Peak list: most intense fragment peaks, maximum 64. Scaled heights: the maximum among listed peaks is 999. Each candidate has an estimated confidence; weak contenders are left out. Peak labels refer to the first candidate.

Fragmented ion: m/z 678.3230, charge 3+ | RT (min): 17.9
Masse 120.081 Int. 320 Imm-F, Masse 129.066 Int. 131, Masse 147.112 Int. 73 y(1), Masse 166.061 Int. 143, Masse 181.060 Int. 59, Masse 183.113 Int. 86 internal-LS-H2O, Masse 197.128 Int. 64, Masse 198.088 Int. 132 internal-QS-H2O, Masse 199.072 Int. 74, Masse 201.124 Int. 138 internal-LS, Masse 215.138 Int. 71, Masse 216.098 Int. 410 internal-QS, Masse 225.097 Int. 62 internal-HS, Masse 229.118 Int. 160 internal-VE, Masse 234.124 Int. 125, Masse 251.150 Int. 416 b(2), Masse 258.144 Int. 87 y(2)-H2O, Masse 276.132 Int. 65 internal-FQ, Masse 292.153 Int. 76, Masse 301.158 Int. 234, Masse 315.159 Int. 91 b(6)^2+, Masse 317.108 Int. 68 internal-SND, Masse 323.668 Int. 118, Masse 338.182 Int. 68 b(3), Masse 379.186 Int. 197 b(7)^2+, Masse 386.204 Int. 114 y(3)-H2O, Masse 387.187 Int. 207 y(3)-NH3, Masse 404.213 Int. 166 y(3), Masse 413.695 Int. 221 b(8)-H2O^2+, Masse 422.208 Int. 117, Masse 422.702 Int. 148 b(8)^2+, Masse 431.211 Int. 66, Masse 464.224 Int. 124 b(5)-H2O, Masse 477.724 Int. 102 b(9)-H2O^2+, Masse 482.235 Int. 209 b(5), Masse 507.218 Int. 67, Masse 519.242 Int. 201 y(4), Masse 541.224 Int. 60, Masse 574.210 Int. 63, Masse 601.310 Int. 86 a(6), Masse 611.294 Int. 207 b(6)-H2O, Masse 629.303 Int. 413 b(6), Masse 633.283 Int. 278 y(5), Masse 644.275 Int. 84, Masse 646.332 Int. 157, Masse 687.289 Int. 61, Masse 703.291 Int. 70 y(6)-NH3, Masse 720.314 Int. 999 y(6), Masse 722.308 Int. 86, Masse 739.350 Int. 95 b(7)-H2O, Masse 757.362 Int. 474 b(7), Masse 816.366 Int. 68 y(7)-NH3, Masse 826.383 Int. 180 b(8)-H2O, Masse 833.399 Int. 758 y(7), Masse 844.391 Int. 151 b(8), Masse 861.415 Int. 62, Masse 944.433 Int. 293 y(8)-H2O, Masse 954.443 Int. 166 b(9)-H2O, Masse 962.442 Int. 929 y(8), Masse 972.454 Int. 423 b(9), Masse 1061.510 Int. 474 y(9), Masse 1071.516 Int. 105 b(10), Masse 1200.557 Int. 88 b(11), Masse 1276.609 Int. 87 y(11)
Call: IHSGSFQSQVELSNDQEK
Chance of being right: 0.99
Chemical formula: C85H133N25O33
Bond coverage: 14 of 17
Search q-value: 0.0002
Measured neutral mass: 2031.947 Da

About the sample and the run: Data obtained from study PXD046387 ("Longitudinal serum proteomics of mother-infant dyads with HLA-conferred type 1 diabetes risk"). The sample was prepared from Homo sapiens. Experimental condition: material: serum; clinical group: HLA-conferred type 1 diabetes risk; time: time of delivery. Protease used: trypsin. Instrument: Q Exactive HF, HCD.